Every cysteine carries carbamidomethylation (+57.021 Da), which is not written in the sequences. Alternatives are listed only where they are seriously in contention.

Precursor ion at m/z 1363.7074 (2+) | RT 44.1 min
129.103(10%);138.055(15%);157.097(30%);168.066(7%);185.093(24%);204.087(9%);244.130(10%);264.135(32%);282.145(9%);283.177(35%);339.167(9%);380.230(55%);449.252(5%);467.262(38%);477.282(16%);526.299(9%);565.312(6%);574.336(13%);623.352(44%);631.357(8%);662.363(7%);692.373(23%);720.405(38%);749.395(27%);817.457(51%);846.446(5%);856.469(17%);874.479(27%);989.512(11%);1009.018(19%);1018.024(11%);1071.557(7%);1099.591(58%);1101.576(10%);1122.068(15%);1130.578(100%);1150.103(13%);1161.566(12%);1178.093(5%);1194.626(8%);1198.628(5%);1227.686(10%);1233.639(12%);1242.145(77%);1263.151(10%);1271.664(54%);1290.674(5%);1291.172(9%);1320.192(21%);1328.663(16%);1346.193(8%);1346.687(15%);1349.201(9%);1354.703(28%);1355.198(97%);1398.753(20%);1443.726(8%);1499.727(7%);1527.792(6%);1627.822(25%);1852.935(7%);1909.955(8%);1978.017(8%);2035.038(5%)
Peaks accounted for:
157.097 a2
185.093 b2
244.130 y2
264.135 b3-H2O
282.145 b3
283.177 internal PGK
339.167 b4
380.230 internal PPGK
449.252 b5-H2O
467.262 b5
477.282 internal PPGKP
526.299 y5
565.312 internal PGKPQG
574.336 internal PPPPGK
623.352 y6
692.373 b7
720.405 y7
749.395 b8
817.457 y8
846.446 b9
874.479 y9
989.512 y19 2+
1009.018 y20-H2O 2+
1018.024 y20 2+
1071.557 b11
1099.591 y11
1122.068 y22-NH3 2+
1130.578 y22 2+
1178.093 b24 2+
1194.626 y23 2+
1227.686 y12
1233.639 b25-NH3 2+
1242.145 b25 2+
1263.151 y25-NH3 2+
1271.664 y25 2+
1290.674 b26 2+
1291.172 b26 2+ iso1
1320.192 y26 2+
1328.663 b13
1354.703 prec-H2O 2+
1355.198 prec-NH3 2+
1398.753 y14
1499.727 b15
1527.792 y15
1627.822 b16
1852.935 b18
1909.955 b19
1978.017 y19
2035.038 y20
Call: SPPGKPQGPPQQEGNKPQGPPPPGKPQ - 99%
Precursor error: +2.4 ppm
Intensity explained: 89%
Neutral mass: 2725.400 Da

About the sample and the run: Taxonomy: Homo sapiens. Conditions of this sample: material: stimulated saliva; extract: LysC and trypsin digest; method: nano-LC C18 reversed phase, Q Exactive HF, top12 DDA HCD. Method used for fragmentation: HCD.